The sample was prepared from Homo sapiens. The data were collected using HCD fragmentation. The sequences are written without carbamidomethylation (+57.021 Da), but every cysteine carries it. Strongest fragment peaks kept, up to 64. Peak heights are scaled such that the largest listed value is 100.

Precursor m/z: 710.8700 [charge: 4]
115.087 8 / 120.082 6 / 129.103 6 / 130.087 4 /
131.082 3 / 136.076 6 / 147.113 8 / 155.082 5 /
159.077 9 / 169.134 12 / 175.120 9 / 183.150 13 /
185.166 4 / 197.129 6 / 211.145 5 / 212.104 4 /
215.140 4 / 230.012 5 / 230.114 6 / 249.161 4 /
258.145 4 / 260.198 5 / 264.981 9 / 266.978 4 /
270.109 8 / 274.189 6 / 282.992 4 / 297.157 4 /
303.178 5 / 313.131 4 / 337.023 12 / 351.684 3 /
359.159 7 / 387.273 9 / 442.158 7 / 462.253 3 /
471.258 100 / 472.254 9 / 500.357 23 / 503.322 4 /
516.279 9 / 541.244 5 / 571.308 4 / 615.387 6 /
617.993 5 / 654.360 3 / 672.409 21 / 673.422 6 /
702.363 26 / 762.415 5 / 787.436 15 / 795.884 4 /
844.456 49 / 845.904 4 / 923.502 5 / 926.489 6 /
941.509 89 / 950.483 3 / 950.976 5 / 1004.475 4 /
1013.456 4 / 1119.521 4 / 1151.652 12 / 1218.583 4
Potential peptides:
1. [Carbamyl]-N[Deamidated]FREAVTLSRDCPVPLPGDGDLLVR	0.85
Monoisotopic mass: 2839.4287 Da | Precursor mass error: +7.8 ppm | Matched intensity: 66% | Bond coverage: 10 of 24 | Protein match: Prostaglandin reductase 3 (PTGR3, Q8N4Q0) | Position in protein: 44-68 | Organism: Homo sapiens | Order taken from the database: N1-V14, P15-L16
Ion assignments:
mz,ion
120.08,Imm-F
155.08,int. PG
169.13,int. PV-CO
175.12,y1
183.15,int. PL-CO
197.13,int. PV
211.15,int. PL
215.14,int. TL
270.11,int. PGD
274.19,y2
387.27,y3
442.16,int. PGDGD
462.25,y9-H2O++
471.26,y9++
472.25,int. LSRD
500.36,y4
615.39,y5
672.41,y6
787.44,y7
844.46,y8
923.50,y9-H2O
941.51,y9
950.48,b16++
950.98,b16++ isotope
1151.65,y11
1218.58,b22-H2O++